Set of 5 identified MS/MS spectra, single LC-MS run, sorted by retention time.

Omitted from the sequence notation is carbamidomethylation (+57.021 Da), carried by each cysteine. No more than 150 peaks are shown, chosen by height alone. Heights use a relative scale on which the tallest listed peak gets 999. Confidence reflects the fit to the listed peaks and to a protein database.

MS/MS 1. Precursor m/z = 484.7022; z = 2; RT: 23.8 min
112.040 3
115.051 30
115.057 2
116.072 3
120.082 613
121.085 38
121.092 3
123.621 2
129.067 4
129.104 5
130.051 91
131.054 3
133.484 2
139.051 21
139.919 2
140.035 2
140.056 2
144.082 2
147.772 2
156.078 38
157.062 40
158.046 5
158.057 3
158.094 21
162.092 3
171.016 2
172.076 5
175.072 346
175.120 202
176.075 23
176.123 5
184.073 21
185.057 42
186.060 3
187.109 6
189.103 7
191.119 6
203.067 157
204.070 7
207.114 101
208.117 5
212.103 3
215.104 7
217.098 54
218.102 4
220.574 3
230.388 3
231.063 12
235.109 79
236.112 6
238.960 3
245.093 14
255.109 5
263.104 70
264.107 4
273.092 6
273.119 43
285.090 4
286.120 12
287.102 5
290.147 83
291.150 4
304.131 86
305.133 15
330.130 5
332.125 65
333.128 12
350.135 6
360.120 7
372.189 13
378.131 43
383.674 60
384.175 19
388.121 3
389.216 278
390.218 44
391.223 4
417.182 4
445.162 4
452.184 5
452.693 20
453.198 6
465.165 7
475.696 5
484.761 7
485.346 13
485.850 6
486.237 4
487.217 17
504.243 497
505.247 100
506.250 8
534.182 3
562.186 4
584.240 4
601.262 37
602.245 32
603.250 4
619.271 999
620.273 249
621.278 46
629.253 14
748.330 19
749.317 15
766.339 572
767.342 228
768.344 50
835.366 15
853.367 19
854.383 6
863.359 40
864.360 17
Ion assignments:
ion	m/z
y1+	175.120
y2+	290.147
y3+	389.216
y4+	504.243
y5+	619.271
y6+	766.339
y6++	383.674
y7+	853.367
b2+	203.067
b3+	350.135
b4+	465.165
y1-NH3+	158.094
y2-NH3+	273.119
y3-NH3+	372.189
y4-NH3+	487.217
y5-H2O+	601.262
y5-NH3+	602.245
y6-H2O+	748.330
y6-NH3+	749.317
y7-H2O+	835.366
b2-H2O+	185.057
b3-H2O+	332.125
b5-H2O+	562.186
a2+	175.072
prec-H2O++	475.696
int. DV-CO	187.109
int. SF-CO	207.114
int. DV	215.104
int. SF-H2O	217.098
int. DD	231.063
int. SF	235.109
int. FD	263.104
int. DDV	330.130
int. FDD	378.131
imm. F	120.082
imm. F isotope	121.085
a2+ isotope	176.075
y1+ isotope	176.123
b2-H2O+ isotope	186.060
b2+ isotope	204.070
int. SF-CO isotope	208.117
int. SF-H2O isotope	218.102
int. SF isotope	236.112
int. FD isotope	264.107
y2+ isotope	291.150
b3-H2O+ isotope	333.128
y6++ isotope	384.175
y3+ isotope	390.218
y3+ 2nd isotope	391.223
y4+ isotope	505.247
y4+ 2nd isotope	506.250
y5-NH3+ isotope	603.250
y5+ isotope	620.273
y5+ 2nd isotope	621.278
y6+ isotope	767.342
y6+ 2nd isotope	768.344
Proposed peptides:
1) DSFDDVDR (prob. 99%)
Mods: none
Elemental formula: C39H57N11O18
Cleavages seen: 7 of 7

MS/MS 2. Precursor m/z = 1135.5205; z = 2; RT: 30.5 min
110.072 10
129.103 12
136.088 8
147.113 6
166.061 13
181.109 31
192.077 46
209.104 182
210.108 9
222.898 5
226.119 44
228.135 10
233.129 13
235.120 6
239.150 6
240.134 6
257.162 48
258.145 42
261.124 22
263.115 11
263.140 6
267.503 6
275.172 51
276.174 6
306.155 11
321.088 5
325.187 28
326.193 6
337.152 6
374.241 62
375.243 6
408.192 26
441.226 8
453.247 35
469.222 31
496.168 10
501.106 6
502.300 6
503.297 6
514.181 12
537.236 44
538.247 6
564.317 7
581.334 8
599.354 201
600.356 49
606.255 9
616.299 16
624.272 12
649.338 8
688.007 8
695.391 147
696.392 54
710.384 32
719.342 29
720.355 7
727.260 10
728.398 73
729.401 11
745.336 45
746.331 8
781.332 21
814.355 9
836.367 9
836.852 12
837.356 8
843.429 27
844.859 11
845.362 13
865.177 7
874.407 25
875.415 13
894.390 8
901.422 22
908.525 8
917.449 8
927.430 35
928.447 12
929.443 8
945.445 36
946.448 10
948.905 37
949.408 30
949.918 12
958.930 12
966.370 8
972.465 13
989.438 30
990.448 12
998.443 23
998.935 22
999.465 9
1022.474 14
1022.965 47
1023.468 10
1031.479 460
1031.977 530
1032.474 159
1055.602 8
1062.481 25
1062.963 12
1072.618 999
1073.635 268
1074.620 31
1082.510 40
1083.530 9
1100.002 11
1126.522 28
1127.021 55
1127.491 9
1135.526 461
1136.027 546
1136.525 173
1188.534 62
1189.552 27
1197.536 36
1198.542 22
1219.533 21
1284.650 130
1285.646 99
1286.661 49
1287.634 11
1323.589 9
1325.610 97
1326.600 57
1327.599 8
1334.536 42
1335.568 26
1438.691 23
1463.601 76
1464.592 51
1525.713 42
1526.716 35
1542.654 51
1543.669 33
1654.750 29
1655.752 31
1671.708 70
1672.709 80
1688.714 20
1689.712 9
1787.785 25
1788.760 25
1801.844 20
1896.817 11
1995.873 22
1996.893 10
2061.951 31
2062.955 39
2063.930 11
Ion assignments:
ion	m/z
y1+	147.113
y2+	275.172
y3+	374.241
y4+	502.300
y5+	599.354
y6+	728.398
y7+	843.429
y8+	972.465
y10+	1188.534
y11+	1325.610
y12+	1438.691
y13+	1525.713
y14+	1654.750
y15+	1801.844
y15++	901.422
y17+	2061.951
y17++	1031.479
y18++	1100.002
b2+	209.104
b3+	306.155
b4+	469.222
b5+	616.299
b6+	745.336
b8+	945.445
b9+	1082.510
b10+	1197.536
b13+	1542.654
b14+	1671.708
b14++	836.367
b16+	1896.817
b16++	948.905
b17+	1995.873
b17++	998.443
b18++	1062.481
y1-H2O+	129.103
y2-H2O+	257.162
y2-NH3+	258.145
y6-H2O+	710.384
y17-H2O++	1022.474
y17-NH3++	1022.965
b7-H2O+	814.355
b8-H2O+	927.430
b17-H2O++	989.438
a2+	181.109
a4+	441.226
prec-H2O++	1126.522
prec-NH3++	1127.021
prec++	1135.526
int. PQ	226.119
int. QV	228.135
int. PY-CO	233.129
int. HP	235.120
int. PY	261.124
int. PQV	325.187
int. PYF	408.192
int. PQVQ	453.247
int. PYFE	537.236
int. PYFES	624.272
imm. H	110.072
b2+ isotope	210.108
y2+ isotope	276.174
int. PQV isotope	326.193
y3+ isotope	375.243
y5+ isotope	600.356
y6+ isotope	729.401
b8+ isotope	946.448
b16++ isotope	949.408
b16++ 2nd isotope	949.918
y17-NH3++ isotope	1023.468
y17++ isotope	1031.977
y17++ 2nd isotope	1032.474
prec++ isotope	1136.027
prec++ 2nd isotope	1136.525
b10+ isotope	1198.542
y13+ isotope	1526.716
b13+ isotope	1543.669
y14+ isotope	1655.752
b14+ isotope	1672.709
b17+ isotope	1996.893
y17+ isotope	2062.955
Proposed peptides:
1) AHPYFESLHDTEDEPQVQK (prob. 99%)
Mods: none
Elemental formula: C100H144N26O35
Cleavages seen: 18 of 18

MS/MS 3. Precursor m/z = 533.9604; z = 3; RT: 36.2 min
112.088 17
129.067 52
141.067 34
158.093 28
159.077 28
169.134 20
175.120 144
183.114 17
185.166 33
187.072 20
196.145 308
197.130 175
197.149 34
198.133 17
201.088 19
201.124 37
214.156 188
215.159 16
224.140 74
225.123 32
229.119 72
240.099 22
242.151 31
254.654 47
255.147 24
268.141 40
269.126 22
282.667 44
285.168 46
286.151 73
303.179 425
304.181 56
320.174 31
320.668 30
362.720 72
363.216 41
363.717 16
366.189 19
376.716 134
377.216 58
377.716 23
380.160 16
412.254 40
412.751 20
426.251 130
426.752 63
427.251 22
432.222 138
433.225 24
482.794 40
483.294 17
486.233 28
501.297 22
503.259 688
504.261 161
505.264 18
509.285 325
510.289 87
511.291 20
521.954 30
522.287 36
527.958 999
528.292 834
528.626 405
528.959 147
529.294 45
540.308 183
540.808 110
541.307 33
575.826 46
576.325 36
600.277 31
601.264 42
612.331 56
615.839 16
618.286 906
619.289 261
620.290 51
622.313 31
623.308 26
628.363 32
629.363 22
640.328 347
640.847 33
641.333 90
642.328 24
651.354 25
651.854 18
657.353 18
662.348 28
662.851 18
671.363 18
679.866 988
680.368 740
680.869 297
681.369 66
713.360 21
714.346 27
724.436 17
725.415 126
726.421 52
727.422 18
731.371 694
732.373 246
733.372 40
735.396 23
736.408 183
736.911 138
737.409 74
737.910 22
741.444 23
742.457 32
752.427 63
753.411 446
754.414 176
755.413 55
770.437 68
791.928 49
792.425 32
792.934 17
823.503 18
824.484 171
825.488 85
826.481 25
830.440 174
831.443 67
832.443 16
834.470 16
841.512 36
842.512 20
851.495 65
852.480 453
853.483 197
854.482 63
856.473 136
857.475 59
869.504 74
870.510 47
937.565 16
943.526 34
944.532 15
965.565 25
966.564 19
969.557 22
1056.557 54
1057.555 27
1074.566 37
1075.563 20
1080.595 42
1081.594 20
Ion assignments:
ion	m/z
y1+	175.120
y2+	303.179
y3+	432.222
y4+	503.259
y5+	618.286
y6+	731.371
y6++	366.189
y7+	830.440
y8+	943.526
y9+	1074.566
y1-NH3+	158.093
y2-H2O+	285.168
y2-NH3+	286.151
y4-NH3+	486.233
y5-H2O+	600.277
y5-NH3+	601.264
y6-H2O+	713.360
y6-NH3+	714.346
y9-H2O+	1056.557
y11-H2O++	657.353
b9-NH3+	1080.595
b11-NH3++	640.847
prec-H2O+++	527.958
int. DA-CO	159.077
int. DA	187.072
int. AE	201.088
int. LD-CO	201.124
int. LD	229.119
imm. R-NH3	112.088
y2+ isotope	304.181
y3+ isotope	433.225
y4+ isotope	504.261
y4+ 2nd isotope	505.264
prec-H2O+++ isotope	528.292
prec-H2O+++ 2nd isotope	528.626
prec-H2O+++ 3rd isotope	528.959
y5+ isotope	619.289
y5+ 2nd isotope	620.290
y6+ isotope	732.373
y6+ 2nd isotope	733.372
y7+ isotope	831.443
y7+ 2nd isotope	832.443
y8+ isotope	944.532
y9-H2O+ isotope	1057.555
y9+ isotope	1075.563
b9-NH3+ isotope	1081.594
Proposed peptides:
1) (ac)-LLEKMLVLDAEQR (prob. 90%)
Mods: acetylation on the N-terminus
Elemental formula: C70H122N18O22S
Cleavages seen: 9 of 12

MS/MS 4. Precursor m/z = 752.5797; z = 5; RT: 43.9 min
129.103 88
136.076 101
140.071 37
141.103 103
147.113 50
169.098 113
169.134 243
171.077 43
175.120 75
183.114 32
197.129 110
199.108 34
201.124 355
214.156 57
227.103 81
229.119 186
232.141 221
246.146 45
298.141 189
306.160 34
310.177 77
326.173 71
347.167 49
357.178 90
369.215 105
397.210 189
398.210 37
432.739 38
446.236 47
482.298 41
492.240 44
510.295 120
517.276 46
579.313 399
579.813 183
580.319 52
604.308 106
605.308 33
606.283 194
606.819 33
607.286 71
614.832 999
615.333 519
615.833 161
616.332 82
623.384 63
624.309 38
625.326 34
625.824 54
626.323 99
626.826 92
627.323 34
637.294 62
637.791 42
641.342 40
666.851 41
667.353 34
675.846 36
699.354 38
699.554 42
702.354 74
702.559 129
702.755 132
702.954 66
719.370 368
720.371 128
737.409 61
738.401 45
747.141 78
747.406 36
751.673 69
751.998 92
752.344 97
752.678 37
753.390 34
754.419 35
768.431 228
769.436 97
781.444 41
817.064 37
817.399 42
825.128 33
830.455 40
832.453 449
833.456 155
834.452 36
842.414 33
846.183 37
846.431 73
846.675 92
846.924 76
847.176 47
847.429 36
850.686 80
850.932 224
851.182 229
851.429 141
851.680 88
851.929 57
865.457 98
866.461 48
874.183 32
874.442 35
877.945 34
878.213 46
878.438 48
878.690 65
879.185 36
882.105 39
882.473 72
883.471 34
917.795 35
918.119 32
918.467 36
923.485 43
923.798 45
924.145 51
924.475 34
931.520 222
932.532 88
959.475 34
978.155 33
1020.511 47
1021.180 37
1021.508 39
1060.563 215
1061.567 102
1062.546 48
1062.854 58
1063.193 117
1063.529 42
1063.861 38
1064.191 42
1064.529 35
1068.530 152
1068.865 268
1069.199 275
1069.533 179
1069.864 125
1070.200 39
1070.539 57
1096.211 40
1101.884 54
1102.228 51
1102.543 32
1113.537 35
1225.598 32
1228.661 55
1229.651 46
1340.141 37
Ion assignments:
ion	m/z
y1+	175.120
y2+	306.160
y3+	492.240
y4+	606.283
y5+	719.370
y6+	832.453
y7+	931.520
y8+	1060.563
y9++	579.313
y10+	1228.661
y10++	614.832
y22+++	924.145
b6-NH3+	699.354
int. APE	298.141
int. PEV	326.173
int. APEV	397.210
imm. Y	136.076
int. APEV isotope	398.210
y9++ isotope	579.813
y9++ 2nd isotope	580.319
y4+ isotope	607.286
y10++ isotope	615.333
y10++ 2nd isotope	615.833
y10++ 3rd isotope	616.332
y5+ isotope	720.371
y6+ isotope	833.456
y6+ 2nd isotope	834.452
y22+++ isotope	924.475
y8+ isotope	1061.567
Proposed peptides:
1) (carb)-FGLARQADSEMTGYVVTRWYRAPEVILNWMR (prob. 90%)
Mods: carbamylation on the N-terminus
Elemental formula: C169H256N48O46S2
Cleavages seen: 11 of 30

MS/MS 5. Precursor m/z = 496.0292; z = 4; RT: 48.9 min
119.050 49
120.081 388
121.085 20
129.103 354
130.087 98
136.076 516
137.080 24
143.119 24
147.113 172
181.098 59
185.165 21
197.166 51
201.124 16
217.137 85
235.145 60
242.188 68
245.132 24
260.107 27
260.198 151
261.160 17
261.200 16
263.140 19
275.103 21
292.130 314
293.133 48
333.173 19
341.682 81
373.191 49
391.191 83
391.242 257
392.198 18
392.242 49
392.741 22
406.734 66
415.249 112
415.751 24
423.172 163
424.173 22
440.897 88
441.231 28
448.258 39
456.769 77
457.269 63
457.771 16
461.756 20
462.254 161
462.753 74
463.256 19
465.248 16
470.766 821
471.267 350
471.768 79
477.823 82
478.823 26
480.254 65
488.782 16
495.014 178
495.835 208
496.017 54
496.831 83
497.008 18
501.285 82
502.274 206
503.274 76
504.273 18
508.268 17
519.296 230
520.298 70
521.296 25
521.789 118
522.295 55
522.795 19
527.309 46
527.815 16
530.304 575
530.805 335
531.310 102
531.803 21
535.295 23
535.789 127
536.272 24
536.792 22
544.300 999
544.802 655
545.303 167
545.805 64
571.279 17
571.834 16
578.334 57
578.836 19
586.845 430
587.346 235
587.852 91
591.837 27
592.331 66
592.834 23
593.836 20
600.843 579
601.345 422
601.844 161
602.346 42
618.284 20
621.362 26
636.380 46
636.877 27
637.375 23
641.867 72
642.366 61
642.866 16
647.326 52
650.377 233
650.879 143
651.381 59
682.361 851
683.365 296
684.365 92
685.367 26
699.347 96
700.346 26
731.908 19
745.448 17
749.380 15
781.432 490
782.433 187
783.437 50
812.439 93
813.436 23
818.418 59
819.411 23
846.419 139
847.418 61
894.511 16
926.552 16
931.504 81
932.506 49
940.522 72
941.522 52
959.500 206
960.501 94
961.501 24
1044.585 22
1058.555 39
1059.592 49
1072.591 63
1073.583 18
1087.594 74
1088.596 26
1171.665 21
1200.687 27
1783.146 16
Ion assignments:
ion	m/z
y1+	147.113
y2+	260.198
y3+	391.242
y4+	519.296
y5+	682.361
y5++	341.682
y6+	781.432
y7+	894.511
y10++	641.867
b2+	242.188
b7++	406.734
b8+	940.522
b8++	470.766
b9+	1087.594
b9++	544.300
b10+	1200.687
b10++	600.843
b11++	650.377
b12++	731.908
y1-H2O+	129.103
y1-NH3+	130.087
y4-H2O+	501.285
y4-NH3+	502.274
y5-NH3++	333.173
b5-H2O++	263.140
b8-H2O++	461.756
b8-NH3++	462.254
b9-H2O++	535.295
b9-NH3++	535.789
b10-H2O++	591.837
b10-NH3++	592.331
a9+	1059.592
int. ML-CO	217.137
int. ML	245.132
int. QM	260.107
int. FL	261.160
int. YQ	292.130
int. QML	373.191
int. YQM	423.172
imm. F	120.081
imm. Y	136.076
imm. F isotope	121.085
imm. Y isotope	137.080
y2+ isotope	261.200
int. YQ isotope	293.133
y3+ isotope	392.242
int. YQM isotope	424.173
b8-NH3++ isotope	462.753
b8-NH3++ 2nd isotope	463.256
b8++ isotope	471.267
b8++ 2nd isotope	471.768
y4-NH3+ isotope	503.274
y4-NH3+ 2nd isotope	504.273
y4+ isotope	520.298
b9++ isotope	544.802
b9++ 2nd isotope	545.303
b9++ 3rd isotope	545.805
b10-NH3++ isotope	592.834
b10++ isotope	601.345
b10++ 2nd isotope	601.844
b10++ 3rd isotope	602.346
y10++ isotope	642.366
y10++ 2nd isotope	642.866
b11++ isotope	650.879
b11++ 2nd isotope	651.381
y5+ isotope	683.365
y5+ 2nd isotope	684.365
y5+ 3rd isotope	685.367
y6+ isotope	782.433
y6+ 2nd isotope	783.437
b8+ isotope	941.522
b9+ isotope	1088.596
Proposed peptides:
1) KLGEDRIQFLVYQMLK (prob. 99%)
Mods: none
Elemental formula: C91H149N23O24S
Cleavages seen: 11 of 15

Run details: Sample source (organism): Homo sapiens. Fragmented using HCD.